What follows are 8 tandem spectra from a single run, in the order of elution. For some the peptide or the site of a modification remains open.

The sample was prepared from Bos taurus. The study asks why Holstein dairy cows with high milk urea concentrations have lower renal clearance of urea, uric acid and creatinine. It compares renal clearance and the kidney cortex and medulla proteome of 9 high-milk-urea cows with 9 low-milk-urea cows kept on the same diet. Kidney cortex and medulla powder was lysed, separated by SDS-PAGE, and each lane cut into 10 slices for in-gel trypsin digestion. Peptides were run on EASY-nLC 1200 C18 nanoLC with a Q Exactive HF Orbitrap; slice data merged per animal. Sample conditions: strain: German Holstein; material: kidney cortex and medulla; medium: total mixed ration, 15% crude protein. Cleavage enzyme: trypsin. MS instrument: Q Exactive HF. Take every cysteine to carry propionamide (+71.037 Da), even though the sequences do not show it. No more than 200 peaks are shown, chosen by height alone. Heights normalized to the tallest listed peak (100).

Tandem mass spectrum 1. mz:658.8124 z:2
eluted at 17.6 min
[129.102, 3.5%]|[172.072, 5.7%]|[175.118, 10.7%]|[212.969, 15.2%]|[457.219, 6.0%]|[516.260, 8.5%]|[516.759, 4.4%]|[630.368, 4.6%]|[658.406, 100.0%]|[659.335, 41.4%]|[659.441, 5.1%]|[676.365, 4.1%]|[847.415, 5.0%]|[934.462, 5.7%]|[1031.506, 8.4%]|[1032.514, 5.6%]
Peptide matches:
1) GNNPSGNSLTAER - 99%
Identified fragments:
| m/z | ion |
|---|---|
| 172.072 | b2 |
| 175.118 | y1 |
| 516.260 | y10²⁺ |
| 516.759 | y10²⁺ 13C |
| 676.365 | y6 |
| 847.415 | y8 |
| 934.462 | y9 |
| 1031.506 | y10 |
| 1032.514 | y10 13C |

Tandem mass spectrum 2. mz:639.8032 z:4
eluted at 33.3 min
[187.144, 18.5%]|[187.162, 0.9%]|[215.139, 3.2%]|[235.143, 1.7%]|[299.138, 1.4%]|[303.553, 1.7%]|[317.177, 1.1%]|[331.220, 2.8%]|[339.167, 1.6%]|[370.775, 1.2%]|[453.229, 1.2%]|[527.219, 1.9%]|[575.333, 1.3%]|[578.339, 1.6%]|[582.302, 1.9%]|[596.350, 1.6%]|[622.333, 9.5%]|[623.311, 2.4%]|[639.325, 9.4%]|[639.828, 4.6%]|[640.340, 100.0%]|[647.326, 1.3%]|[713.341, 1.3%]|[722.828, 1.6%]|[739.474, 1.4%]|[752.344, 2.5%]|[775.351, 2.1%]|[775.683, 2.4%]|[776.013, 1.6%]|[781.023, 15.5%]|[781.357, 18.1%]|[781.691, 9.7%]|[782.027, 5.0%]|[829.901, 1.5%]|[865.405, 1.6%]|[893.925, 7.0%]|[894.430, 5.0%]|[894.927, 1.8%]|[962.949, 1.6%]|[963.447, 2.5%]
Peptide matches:
1) TLSGGESHGALTSAMTHNEDLDRR at M+1 - 90%
Identified fragments:
| m/z | ion |
|---|---|
| 187.144 | a2 |
| 215.139 | b2 |
| 331.220 | y2 |
| 722.828 | y12²⁺ |
| 781.023 | y22³⁺ |
| 781.357 | y22³⁺ 13C |
| 781.691 | y22³⁺ 13C2 |
| 782.027 | y22³⁺ 13C3 |
| 829.901 | y14²⁺ |
| 865.405 | y15²⁺ |
| 893.925 | y16²⁺ |
| 894.430 | y16²⁺ 13C |
| 894.927 | y16²⁺ 13C2 |

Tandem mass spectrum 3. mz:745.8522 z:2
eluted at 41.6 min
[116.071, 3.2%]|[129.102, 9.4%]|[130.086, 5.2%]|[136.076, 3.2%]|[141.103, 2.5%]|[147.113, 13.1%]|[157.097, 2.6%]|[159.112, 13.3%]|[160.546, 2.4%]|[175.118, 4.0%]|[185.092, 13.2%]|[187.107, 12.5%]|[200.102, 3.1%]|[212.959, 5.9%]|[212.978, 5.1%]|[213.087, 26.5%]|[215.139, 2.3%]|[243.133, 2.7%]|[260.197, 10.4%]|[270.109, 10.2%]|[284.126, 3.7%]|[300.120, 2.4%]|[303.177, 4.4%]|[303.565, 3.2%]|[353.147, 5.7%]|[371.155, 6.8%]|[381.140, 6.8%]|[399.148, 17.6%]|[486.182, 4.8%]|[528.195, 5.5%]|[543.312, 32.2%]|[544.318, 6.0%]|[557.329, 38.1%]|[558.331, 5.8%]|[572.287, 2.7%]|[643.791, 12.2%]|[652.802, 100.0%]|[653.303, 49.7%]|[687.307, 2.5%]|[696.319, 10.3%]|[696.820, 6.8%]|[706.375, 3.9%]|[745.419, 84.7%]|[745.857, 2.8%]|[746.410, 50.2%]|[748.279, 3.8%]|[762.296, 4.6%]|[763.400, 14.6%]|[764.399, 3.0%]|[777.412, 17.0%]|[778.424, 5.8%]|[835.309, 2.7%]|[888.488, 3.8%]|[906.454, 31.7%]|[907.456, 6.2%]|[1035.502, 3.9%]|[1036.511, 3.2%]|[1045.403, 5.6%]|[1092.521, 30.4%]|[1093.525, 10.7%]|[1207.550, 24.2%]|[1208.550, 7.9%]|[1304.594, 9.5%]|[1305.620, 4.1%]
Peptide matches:
1) VSPDGEE(me)GYPGELK - 60%
2) VSPDGEEGYPGE(me)LK - 25%
3) another sequence or form - 15%
Positional isomers that this scan does not fully resolve.
Identified fragments (best match):
| m/z | ion |
|---|---|
| 129.102 | y1-H2O |
| 130.086 | y1-NH3 |
| 136.076 | immonium Y |
| 147.113 | y1 |
| 157.097 | internal-SP-CO |
| 159.112 | a2 |
| 185.092 | internal-SP |
| 187.107 | b2 |
| 213.087 | internal-PD |
| 215.139 | internal-EL-CO |
| 243.133 | internal-EL |
| 260.197 | y2 |
| 270.109 | internal-PDG |
| 300.120 | internal-SPD |
| 399.148 | internal-PDGE |
| 543.312 | y5 |
| 544.318 | y5 13C |
| 643.791 | y12-H2O²⁺ |
| 652.802 | y12²⁺ |
| 653.303 | y12²⁺ 13C |
| 687.307 | y13-H2O²⁺ |
| 696.319 | y13²⁺ |
| 696.820 | y13²⁺ 13C |
| 706.375 | y6 |
| 745.857 | p²⁺ |
| 763.400 | y7 |
| 764.399 | y7 13C |
| 906.454 | y8 |
| 907.456 | y8 13C |
| 1035.502 | y9 |
| 1036.511 | y9 13C |
| 1092.521 | y10 |
| 1093.525 | y10 13C |
| 1207.550 | y11 |
| 1208.550 | y11 13C |
| 1304.594 | y12 |

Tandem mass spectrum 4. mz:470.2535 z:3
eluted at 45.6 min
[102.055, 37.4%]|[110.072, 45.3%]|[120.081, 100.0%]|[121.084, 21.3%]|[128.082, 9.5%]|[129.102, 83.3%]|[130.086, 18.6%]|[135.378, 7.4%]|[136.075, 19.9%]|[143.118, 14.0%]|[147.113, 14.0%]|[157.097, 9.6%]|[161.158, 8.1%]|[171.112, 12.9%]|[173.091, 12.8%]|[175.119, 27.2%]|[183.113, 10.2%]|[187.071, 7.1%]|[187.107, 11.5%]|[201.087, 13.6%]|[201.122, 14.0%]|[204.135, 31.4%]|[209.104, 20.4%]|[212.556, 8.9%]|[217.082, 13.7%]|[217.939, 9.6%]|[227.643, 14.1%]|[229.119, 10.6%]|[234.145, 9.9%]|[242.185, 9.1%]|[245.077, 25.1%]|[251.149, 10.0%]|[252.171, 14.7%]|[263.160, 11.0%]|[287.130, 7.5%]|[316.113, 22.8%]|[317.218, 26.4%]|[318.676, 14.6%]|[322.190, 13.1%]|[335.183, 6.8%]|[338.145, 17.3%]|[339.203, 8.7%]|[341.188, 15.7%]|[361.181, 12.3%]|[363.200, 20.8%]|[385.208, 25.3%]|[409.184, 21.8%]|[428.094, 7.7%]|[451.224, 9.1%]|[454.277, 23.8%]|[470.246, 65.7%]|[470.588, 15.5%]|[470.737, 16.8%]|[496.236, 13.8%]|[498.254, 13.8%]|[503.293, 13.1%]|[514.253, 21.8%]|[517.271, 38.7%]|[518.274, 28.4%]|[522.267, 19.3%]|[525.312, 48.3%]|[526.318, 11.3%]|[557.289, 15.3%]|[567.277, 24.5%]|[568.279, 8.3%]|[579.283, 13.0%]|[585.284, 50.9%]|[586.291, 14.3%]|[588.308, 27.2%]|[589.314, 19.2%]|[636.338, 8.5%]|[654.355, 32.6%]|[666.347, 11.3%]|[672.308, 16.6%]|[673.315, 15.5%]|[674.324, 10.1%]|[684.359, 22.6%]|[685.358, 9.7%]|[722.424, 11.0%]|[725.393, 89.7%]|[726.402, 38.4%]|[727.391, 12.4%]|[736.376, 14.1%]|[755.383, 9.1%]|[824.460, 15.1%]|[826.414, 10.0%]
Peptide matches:
1) (fo)-KLDEAVAEAHLGK - 90%
Identified fragments:
| m/z | ion |
|---|---|
| 102.055 | immonium E |
| 110.072 | immonium H |
| 129.102 | a1 |
| 130.086 | y1-NH3 |
| 143.118 | internal-AV-CO |
| 147.113 | y1 |
| 157.097 | b1 |
| 171.112 | internal-AV |
| 173.091 | internal-EA-CO |
| 187.107 | y2-NH3 |
| 201.087 | internal-EA |
| 201.122 | internal-LD-CO |
| 204.135 | y2 |
| 209.104 | internal-AH |
| 217.082 | internal-DE-CO |
| 227.643 | y4²⁺ |
| 229.119 | internal-LD |
| 242.185 | a2 |
| 245.077 | internal-DE |
| 251.149 | internal-HL |
| 252.171 | b2-H2O |
| 263.160 | y5²⁺ |
| 316.113 | internal-DEA |
| 317.218 | y3 |
| 318.676 | y6-H2O²⁺ |
| 338.145 | internal-EAH |
| 363.200 | y7²⁺ |
| 385.208 | b3 |
| 409.184 | internal-AEAH |
| 454.277 | y4 |
| 496.236 | b4-H2O |
| 514.253 | b4 |
| 525.312 | y5 |
| 526.318 | y5 13C |
| 557.289 | a5 |
| 567.277 | b5-H2O |
| 568.279 | b5-H2O 13C |
| 585.284 | b5 |
| 586.291 | b5 13C |
| 636.338 | y6-H2O |
| 654.355 | y6 |
| 666.347 | b6-H2O |
| 684.359 | b6 |
| 685.358 | b6 13C |
| 725.393 | y7 |
| 726.402 | y7 13C |
| 755.383 | b7 |
| 824.460 | y8 |

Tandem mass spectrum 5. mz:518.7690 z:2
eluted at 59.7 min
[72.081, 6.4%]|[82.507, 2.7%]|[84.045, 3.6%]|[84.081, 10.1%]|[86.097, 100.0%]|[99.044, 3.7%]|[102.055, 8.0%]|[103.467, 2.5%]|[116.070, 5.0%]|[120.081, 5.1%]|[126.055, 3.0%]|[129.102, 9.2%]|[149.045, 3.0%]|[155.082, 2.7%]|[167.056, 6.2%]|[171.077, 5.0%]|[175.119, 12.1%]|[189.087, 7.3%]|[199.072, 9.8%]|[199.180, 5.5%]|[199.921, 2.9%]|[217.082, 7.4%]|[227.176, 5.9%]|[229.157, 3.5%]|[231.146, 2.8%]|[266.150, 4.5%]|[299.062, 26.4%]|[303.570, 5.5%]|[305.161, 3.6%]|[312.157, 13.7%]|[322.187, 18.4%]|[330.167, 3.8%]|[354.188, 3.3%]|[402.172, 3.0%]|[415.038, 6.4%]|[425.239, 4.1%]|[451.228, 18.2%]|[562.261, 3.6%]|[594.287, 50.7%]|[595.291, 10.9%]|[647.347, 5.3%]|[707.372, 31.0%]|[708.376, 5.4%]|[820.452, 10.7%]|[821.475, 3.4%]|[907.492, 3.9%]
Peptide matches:
1) ESLLE(me)EFR - 90%
Identified fragments:
| m/z | ion |
|---|---|
| 84.045 | immonium E-H2O |
| 86.097 | immonium L/I |
| 102.055 | a1 |
| 120.081 | immonium F |
| 175.119 | y1 |
| 189.087 | a2 |
| 199.072 | b2-H2O |
| 199.180 | internal-LL-CO |
| 217.082 | b2 |
| 227.176 | internal-LL |
| 305.161 | y2-NH3 |
| 312.157 | b3-H2O |
| 322.187 | y2 |
| 330.167 | b3 |
| 354.188 | y5²⁺ |
| 425.239 | b4-H2O |
| 451.228 | y3 |
| 594.287 | y4 |
| 595.291 | y4 13C |
| 707.372 | y5 |
| 708.376 | y5 13C |
| 820.452 | y6 |
| 907.492 | y7 |

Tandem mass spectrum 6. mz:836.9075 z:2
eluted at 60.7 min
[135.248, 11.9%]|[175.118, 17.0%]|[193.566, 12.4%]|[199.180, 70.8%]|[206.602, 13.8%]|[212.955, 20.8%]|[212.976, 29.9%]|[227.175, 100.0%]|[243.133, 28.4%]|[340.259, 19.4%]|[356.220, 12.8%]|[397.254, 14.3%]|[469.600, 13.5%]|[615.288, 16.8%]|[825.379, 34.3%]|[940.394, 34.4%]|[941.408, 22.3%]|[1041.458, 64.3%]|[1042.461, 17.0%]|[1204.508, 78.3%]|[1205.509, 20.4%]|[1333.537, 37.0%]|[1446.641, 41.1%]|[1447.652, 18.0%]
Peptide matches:
1) LLLEYTDTNYE(me)ER - 45%
2) LLLEYTDTNYEE(me)R - 45%
3) another sequence or form - 10%
Positional isomers that this scan does not fully resolve.
Identified fragments (best match):
| m/z | ion |
|---|---|
| 175.118 | y1 |
| 199.180 | a2 |
| 227.175 | b2 |
| 243.133 | internal-LE |
| 340.259 | b3 |
| 356.220 | internal-LLE |
| 825.379 | y6 |
| 940.394 | y7 |
| 1041.458 | y8 |
| 1042.461 | y8 13C |
| 1204.508 | y9 |
| 1205.509 | y9 13C |
| 1333.537 | y10 |
| 1446.641 | y11 |
| 1447.652 | y11 13C |

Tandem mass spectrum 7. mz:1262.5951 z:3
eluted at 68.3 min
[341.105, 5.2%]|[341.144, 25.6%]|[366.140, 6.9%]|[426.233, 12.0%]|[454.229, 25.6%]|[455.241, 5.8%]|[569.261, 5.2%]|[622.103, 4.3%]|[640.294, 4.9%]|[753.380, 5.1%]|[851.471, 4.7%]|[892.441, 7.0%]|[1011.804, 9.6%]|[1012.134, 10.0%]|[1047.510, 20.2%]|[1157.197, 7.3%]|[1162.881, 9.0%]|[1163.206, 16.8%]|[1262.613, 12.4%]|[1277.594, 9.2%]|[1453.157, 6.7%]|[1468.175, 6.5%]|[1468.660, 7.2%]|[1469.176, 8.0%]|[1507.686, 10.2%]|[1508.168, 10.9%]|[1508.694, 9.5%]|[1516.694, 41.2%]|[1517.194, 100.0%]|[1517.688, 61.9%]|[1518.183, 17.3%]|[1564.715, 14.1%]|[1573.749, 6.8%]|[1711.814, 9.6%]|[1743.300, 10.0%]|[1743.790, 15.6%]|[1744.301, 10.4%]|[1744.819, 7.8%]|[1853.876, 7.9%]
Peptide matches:
1) QTPVSRPLDGSLSEEDEDLQLAM(ox)AYSLSEMEAAGK at M+2 - 30%
2) QTPVSRPLDGSLSEEDEDLQLAMAYSLSEM(ox)EAAGK at M+2 - 25%
3) another sequence or form - 45%
Positional isomers that this scan does not fully resolve.
Identified fragments (best match):
| m/z | ion |
|---|---|
| 426.233 | b4 |
| 1453.157 | y27²⁺ |
| 1516.694 | b28-NH3²⁺ |
| 1517.194 | b28-NH3²⁺ 13C |
| 1517.688 | b28-NH3²⁺ 13C2 |
| 1518.183 | b28-NH3²⁺ 13C3 |
| 1711.814 | b16 |

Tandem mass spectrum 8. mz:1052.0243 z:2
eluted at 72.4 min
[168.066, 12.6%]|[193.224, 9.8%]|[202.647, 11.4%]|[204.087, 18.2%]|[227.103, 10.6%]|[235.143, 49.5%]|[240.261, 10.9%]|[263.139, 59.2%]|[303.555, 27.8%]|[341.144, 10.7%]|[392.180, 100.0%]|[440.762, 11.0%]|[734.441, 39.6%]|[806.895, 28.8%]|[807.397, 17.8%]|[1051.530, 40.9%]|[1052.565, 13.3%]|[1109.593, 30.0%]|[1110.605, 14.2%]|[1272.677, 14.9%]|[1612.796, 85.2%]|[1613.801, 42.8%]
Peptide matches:
1) YVEVPENYGGNFPLYLTK - 90%
Identified fragments:
| m/z | ion |
|---|---|
| 227.103 | internal-PE |
| 235.143 | a2 |
| 263.139 | b2 |
| 341.144 | internal-PEN |
| 392.180 | b3 |
| 734.441 | y6 |
| 806.895 | y14²⁺ |
| 807.397 | y14²⁺ 13C |
| 1109.593 | y10 |
| 1110.605 | y10 13C |
| 1612.796 | y14 |
| 1613.801 | y14 13C |